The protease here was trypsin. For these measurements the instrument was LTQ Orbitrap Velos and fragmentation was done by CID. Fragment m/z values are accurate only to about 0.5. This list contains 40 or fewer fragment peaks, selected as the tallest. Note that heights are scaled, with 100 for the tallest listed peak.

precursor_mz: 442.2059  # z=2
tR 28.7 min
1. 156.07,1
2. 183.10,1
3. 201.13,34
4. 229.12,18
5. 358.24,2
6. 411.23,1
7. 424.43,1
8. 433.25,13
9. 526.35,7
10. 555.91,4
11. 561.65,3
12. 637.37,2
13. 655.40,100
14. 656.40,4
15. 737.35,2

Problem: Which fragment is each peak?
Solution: y3 +YTK (411.23); y4 +D (526.35); y5 +E (655.40); b2 +DI (229.12); b3 +E (358.24); b6 +DYT (737.35); y5-18 (637.37); a2 (201.13); precursor-18(2+) (433.25); y5 M+1 (656.40)

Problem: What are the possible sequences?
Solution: DIEDYTK
Probability: 0.99